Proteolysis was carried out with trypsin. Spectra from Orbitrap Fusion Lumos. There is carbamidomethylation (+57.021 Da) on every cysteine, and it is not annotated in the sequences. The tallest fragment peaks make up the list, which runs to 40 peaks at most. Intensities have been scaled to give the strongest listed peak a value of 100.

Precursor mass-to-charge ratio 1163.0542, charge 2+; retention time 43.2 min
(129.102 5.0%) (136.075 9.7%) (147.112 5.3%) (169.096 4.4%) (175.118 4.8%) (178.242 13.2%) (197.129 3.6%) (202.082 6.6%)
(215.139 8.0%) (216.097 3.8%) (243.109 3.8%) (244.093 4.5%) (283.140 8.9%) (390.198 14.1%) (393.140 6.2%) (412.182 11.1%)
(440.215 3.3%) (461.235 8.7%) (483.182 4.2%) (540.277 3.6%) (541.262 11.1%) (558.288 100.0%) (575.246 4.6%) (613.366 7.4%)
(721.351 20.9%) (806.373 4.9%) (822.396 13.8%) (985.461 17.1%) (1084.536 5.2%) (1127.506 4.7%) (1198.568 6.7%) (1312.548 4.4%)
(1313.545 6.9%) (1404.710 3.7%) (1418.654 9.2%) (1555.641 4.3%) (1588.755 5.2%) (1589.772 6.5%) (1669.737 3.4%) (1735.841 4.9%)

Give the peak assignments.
[(147.11, "y1 +K"), (390.20, "y3 +NE"), (461.24, "y4 +A"), (558.29, "y5 +P"), (721.35, "y6 +Y"), (822.40, "y7 +T"), (985.46, "y8 +Y"), (1084.54, "y9 +V"), (1198.57, "y10 +N"), (1418.65, "y12 +GY"), (1588.76, "y14 +GL"), (1735.84, "y15 +F"), (215.14, "b2 +LT"), (129.10, "y1-H2O"), (540.28, "y5-H2O"), (541.26, "y5-NH3"), (197.13, "b2-H2O"), (169.10, "int PA"), (202.08, "int NS"), (216.10, "int TN"), (244.09, "int NE"), (283.14, "int PAN"), (412.18, "int PANE"), (136.08, "imm(Y)"), (1589.77, "y14 M+1")]

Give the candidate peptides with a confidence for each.
1. LTNSSSFGLGYNVYTYPANEK (99%)

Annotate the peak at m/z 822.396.
The ion y7 accounts for m/z 822.396: the last 7 residues (TYPANEK), charge 1+.

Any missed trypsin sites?
The peptide contains none.

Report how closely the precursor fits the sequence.
The calculated m/z is 1163.0553, so the error is -1.0 ppm.

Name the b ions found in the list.
b2.